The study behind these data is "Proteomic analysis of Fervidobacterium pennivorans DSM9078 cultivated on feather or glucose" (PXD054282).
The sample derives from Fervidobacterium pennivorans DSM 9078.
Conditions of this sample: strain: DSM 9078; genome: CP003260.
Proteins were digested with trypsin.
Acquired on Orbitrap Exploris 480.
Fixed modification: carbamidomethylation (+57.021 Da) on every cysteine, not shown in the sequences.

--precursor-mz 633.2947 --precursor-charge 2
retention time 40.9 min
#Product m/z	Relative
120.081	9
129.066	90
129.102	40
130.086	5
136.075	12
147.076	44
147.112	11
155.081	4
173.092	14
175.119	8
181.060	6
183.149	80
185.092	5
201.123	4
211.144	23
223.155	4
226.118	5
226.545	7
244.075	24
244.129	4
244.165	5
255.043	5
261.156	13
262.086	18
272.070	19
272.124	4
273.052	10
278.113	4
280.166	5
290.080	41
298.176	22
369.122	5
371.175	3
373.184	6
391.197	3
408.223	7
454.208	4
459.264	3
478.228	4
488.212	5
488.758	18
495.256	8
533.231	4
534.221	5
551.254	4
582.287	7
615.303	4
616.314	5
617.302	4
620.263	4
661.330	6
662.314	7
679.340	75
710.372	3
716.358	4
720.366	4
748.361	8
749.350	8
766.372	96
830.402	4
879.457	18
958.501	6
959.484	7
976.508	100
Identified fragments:
Imm-F: 120.081
y1-H2O: 129.102
y1-NH3: 130.086
y1: 147.112
internal-PI-CO: 183.149
internal-SP: 185.092
internal-IS: 201.123
internal-PI: 211.144
y2-NH3: 244.129
y2: 261.156
a2: 262.086
b2-H2O: 272.070
internal-SPS: 272.124
internal-PIS-H2O: 280.166
b2: 290.080
internal-PIS: 298.176
b3-H2O: 369.122
internal-CPI: 371.175
y3-NH3: 391.197
y3: 408.223
y4-NH3: 478.228
y9++: 488.758
y4: 495.256
internal-PSSFN: 533.231
y5: 582.287
y6-H2O: 661.330
y6-NH3: 662.314
y6: 679.340
y7-H2O: 748.361
y7-NH3: 749.350
y7: 766.372
y8: 879.457
y9-H2O: 958.501
y9-NH3: 959.484
y9: 976.508
Shortlist:
1. ECPISPSSFNK (99%)
Mods: only the fixed ones | Molecular formula: C54H84N14O19S | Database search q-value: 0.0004 | Source protein: 23S rRNA (Uracil-5-)-methyltransferase RumA (Ferpe_0753, H9UBH8) | Species: Fervidobacterium pennivorans | Order not fixed by the main ion series: E1-C2